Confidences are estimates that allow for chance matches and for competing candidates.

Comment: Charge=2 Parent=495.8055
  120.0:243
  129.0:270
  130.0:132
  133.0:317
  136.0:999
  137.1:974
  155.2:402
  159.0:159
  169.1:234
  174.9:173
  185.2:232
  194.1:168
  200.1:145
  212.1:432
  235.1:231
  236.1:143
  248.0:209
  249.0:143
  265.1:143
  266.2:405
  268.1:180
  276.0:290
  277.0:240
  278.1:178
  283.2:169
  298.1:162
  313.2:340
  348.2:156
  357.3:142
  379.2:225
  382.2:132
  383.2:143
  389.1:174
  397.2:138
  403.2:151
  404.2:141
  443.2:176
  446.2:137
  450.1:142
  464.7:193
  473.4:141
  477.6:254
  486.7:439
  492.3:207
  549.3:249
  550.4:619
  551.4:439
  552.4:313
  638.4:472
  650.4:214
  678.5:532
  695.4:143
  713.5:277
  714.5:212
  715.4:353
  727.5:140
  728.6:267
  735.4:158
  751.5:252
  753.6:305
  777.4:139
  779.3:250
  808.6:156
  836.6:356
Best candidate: R(+10.01)VLLGETGK(+8.01)
Confidence in the match: 99%
PTMs: a heavy SILAC label on R1 and a heavy SILAC label on K9 | Theoretical neutral mass: 989.5988 Da | Explained intensity: 23% | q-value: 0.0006 | Observed mass: 989.596 Da | Stretches of unproven order: R1-V2
Assignments: 155.2: y1+, 194.1: y2-H2O+, 212.1: y2+, 266.2: b2+, 313.2: y3+, 379.2: b3+, 486.7: prec-H2O++, 492.3: b4+, 549.3: b5+, 678.5: b6+, 836.6: b8+

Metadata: The sample under study is from Homo sapiens. The sample: strain: HEK293 Flp-In T-REx; material: whole cell lysate; medium: SILAC DMEM high glucose with 10% dialyzed FBS; time: 72 h after siRNA transfection; silac mix: TRABD siRNA versus non-targeting siRNA. Enzyme: trypsin. Which instrument and fragmentation? Orbitrap Ascend and HCD. The fragment scans are low resolution (about ±0.5 m/z).